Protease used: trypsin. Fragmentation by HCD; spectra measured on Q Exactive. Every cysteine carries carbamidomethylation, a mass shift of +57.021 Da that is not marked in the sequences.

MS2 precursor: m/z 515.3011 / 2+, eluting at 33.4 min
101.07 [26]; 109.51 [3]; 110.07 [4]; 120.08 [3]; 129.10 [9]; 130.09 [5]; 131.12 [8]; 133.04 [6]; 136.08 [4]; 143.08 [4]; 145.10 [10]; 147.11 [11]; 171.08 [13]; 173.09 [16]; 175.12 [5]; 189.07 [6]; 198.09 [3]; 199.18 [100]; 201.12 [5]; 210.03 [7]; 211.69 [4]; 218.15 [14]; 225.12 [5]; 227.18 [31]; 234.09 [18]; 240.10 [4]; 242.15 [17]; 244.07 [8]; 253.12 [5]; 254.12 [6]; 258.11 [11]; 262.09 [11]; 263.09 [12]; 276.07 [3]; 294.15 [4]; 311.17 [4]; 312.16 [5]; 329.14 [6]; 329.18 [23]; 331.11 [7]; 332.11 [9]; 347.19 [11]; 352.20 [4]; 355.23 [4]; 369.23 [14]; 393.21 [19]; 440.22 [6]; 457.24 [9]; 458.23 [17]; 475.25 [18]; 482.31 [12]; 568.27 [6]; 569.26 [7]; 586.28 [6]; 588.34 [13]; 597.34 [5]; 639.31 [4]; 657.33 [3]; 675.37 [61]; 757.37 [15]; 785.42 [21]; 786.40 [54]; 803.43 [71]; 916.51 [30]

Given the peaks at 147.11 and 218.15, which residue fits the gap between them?
Subtraction gives 71.04, which matches the residue mass of alanine (A) (71.04).

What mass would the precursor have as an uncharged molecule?
Subtract 1.00728 from the m/z and multiply the result by 2: 1028.588 Da.

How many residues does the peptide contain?
9 residues.

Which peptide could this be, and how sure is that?
ILQSIQEAK 0.99

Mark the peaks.
  101.07 Imm-Q
  129.10 y1-18
  130.09 y1-17
  147.11 y1
  199.18 a2
  201.12 y2-17
  218.15 y2
  227.18 b2
  240.10 QE-18 internal
  242.15 LQ internal
  258.11 QE internal
  329.14 QEA internal
  329.18 y3-18
  347.19 y3
  355.23 b3
  393.21 y7-18^2
  457.24 y4-18
  458.23 y4-17
  475.25 y4
  588.34 y5
  675.37 y6
  785.42 y7-18
  786.40 y7-17
  803.43 y7
  916.51 y8

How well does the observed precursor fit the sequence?
Error +1.0 ppm vs. calculated m/z 515.3006.

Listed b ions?
b2 and b3.

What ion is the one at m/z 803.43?
The ion y7 accounts for m/z 803.43: the last 7 residues (QSIQEAK), charge 1+.